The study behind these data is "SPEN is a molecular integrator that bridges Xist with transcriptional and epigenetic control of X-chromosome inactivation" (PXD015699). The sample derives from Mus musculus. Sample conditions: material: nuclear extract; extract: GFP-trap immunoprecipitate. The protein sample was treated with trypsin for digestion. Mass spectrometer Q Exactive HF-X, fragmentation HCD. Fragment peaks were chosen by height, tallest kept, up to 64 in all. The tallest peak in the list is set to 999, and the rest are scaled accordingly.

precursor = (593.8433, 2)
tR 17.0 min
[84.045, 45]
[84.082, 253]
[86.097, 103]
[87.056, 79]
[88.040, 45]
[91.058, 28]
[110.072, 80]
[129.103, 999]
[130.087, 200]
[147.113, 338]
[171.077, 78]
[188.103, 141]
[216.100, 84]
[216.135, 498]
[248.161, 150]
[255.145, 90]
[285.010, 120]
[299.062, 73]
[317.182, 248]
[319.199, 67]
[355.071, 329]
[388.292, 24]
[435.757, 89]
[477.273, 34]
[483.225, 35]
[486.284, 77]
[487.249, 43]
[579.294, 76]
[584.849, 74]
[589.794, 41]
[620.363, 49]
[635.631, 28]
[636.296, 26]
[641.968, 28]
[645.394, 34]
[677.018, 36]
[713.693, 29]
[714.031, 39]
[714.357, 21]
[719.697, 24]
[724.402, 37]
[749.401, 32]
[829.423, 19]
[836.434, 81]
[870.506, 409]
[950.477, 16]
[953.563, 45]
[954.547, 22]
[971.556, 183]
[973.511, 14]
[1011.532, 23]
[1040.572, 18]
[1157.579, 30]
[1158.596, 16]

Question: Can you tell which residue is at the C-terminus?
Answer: That is lysine (K).

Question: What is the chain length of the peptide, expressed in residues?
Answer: 11 residues long.

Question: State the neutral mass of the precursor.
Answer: 1185.672 Da, where the mass equals 2 times (m/z − 1.00728).

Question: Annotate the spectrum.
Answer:
84.05,immonium E-H2O
84.08,immonium K-NH3
86.10,immonium L/I
129.10,y1-H2O
130.09,y1-NH3
147.11,y1
216.14,b2
317.18,b3
388.29,y3
435.76,y8^2
477.27,y9-H2O^2
483.23,int PQEGA
486.28,y9^2
645.39,y6
870.51,y8
971.56,y9
1040.57,b10

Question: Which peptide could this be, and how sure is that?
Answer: SKTPQEGALKK
Reliability: 0.99
Other candidates: nothing close
Likely interfering peptide: NTEKDKGEQGKPSHSETSLATK/4 at m/z 593.80, with b2 216.10, y2 248.16, y3 319.20, y6 620.36, y7 749.40, y8 836.43, y11 1157.58